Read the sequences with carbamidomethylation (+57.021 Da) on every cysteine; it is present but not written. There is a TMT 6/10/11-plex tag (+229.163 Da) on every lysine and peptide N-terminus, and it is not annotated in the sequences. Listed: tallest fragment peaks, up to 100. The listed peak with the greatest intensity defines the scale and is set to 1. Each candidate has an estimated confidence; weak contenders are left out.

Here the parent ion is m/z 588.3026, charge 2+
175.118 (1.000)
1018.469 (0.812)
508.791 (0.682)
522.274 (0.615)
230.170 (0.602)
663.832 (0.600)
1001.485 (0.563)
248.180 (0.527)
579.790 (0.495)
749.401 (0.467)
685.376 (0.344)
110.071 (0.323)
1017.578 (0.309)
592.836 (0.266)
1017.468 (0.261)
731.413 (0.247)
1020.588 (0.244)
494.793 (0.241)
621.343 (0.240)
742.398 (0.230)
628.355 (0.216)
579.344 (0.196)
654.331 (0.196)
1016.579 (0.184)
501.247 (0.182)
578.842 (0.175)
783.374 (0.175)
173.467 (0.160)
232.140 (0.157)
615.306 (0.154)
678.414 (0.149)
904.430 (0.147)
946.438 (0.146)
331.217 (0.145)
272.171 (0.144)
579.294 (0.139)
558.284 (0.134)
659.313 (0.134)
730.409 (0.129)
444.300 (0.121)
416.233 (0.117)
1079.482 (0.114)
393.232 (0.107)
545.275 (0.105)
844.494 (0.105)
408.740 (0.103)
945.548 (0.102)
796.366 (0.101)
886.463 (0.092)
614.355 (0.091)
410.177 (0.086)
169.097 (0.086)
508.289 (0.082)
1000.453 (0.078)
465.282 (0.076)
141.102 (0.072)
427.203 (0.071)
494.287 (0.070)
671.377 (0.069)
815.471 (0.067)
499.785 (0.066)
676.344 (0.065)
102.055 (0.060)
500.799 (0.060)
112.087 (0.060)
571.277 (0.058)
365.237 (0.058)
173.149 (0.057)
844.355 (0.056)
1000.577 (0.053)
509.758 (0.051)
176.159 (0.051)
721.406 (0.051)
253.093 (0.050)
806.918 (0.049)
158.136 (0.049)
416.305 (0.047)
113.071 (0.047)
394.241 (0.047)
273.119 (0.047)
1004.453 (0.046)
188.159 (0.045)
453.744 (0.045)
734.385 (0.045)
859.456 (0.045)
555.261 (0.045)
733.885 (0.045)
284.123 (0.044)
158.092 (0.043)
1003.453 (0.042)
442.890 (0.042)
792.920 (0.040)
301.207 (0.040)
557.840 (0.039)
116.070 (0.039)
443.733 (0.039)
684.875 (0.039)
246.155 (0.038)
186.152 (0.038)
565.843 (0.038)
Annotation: 175.118 y(1), 427.203 y(3), 555.261 y(4), 654.331 y(5), 783.374 y(6), 393.232 b(1), 522.274 b(2), 621.343 b(3), 749.401 b(4), 886.463 b(5), 443.733 b(5)++, 1001.485 b(6), 501.247 b(6)++, 158.092 y(1)-NH3, 273.119 y(2)-NH3, 410.177 y(3)-NH3, 365.237 a(1), 721.406 a(4), 579.294 parent-H2O++, 579.790 parent-NH3++, 102.055 imm(E), 110.071 imm(H), 112.087 imm(R-NH3), 230.170 intact tag
Peptide call: YEVQHDR
Certainty: near certain, 99%
Elemental formula: C48[13C]4H79N14[15N]O16
Theoretical neutral mass: 1174.5934 Da
Intensity explained: 36%
Cleavages seen: 6 of 6
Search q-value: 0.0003
Organism: Chaetomium thermophilum
Measured neutral mass: 1174.591 Da
Stretches of unproven order: none

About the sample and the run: Species of origin: Thermochaetoides thermophila. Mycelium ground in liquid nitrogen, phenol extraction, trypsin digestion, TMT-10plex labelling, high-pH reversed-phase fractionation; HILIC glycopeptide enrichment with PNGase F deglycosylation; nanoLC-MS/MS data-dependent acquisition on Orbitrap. The sample: strain: CGMCC 3.17990; material: mycelium; medium: CCM medium; time: 3 days growth; temperature: 30, 50 and 55 °C mixed in one TMT set; fraction: 4. The proteins underwent trypsin digestion. The instrument was Q Exactive Plus, and the fragmentation method was HCD.